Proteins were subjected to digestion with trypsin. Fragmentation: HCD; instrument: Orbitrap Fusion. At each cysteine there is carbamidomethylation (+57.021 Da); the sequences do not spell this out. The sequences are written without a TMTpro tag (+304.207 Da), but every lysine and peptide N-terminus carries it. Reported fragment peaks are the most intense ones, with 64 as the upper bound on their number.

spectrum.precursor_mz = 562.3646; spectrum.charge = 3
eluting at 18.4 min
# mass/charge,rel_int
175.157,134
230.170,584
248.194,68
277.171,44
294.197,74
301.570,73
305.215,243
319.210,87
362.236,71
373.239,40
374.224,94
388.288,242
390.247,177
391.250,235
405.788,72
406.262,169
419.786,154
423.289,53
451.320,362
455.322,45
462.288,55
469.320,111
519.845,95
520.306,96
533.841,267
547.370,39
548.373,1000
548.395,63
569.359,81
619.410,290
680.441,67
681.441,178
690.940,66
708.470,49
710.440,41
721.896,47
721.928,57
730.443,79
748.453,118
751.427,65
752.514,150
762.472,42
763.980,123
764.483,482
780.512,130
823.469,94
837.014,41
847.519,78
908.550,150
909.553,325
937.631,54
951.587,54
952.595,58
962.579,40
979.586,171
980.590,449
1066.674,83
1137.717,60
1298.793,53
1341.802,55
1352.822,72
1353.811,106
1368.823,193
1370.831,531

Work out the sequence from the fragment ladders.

The precursor's neutral mass is 1684.072 Da, given m/z 562.3646 and charge 3+.

We read the y series from the C-terminus, starting from water plus a proton (19.018):
y1 451.320: +432.302 = K(+304.21)
y2 548.373: +97.053 = P
y3 619.410: +71.037 = A
y4 748.453: +129.043 = E
y5 847.519: +99.066 = V
Remainder from the last y ion to MH+: 837.56 = tentatively K(+304.21) + T, after taking off the terminal +304.21, order unknown

The b-ion series, read from the N-terminus, with a start of 1.007 (one proton):
b1 406.262: +405.255 = T with the terminal +304.21
b3 937.631: +531.369 = tentatively K(+304.21) + V, order unknown
b4 1066.674: +129.043 = E
b5 1137.717: +71.043 = A
The gap from the last b ion to the whole peptide (MH+, less water) is 529.35, which corresponds to tentatively K(+304.21) + P, order unknown

The complement of y 847.519 lies 432.31 from b 406.262: K(+304.21)

The matching peptide is TKVEAPK; 1684.070 Da is its calculated mass.

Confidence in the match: 99%
Assigned peaks: 305.215 tag ion, 406.262 b1, 419.786 b2(2+), 451.320 y1, 469.320 b3(2+), 533.841 b4(2+), 548.373 y2, 569.359 b5(2+), 619.410 y3, 730.443 y4-H2O, 748.453 y4, 847.519 y5, 937.631 b3, 1066.674 b4, 1137.717 b5